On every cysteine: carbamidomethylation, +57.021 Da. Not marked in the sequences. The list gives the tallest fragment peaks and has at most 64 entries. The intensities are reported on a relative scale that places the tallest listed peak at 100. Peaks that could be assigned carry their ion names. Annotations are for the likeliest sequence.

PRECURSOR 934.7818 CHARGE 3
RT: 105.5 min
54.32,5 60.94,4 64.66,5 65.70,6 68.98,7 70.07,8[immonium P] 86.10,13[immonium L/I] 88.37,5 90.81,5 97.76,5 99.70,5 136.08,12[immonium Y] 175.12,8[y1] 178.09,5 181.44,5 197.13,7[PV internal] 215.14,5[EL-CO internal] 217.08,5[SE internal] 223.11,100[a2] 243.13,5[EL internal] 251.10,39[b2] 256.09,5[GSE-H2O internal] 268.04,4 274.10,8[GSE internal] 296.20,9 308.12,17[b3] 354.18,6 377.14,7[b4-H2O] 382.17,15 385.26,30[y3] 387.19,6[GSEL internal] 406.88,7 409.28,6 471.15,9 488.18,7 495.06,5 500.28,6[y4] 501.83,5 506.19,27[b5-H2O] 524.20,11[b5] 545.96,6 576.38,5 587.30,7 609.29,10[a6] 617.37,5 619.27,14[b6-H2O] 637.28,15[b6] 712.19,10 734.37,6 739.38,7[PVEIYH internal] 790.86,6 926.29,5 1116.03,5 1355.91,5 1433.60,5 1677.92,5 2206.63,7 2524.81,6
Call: SYGSELPVEIYHFPSESPPADDPIR
Est. probability: 90%
Formula: C127H184N30O42 | Precursor mass error: +1.8 ppm | Source protein: Alpha 1,2-mannosyltransferase (CNAG_00873, J9VP95) | Order not shown by the fragments: S1-Y2, S4-E5, P7-D21, P23-I24

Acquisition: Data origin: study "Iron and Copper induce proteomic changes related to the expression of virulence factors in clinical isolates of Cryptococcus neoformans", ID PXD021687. Source organism: Cryptococcus neoformans VNI. Experimental condition: strain: clinical isolate 2807 (VNI); material: cytoplasmic protein extract of yeast cells; medium: minimal medium. Cleaved with trypsin. MS/MS acquired on Q Exactive HF.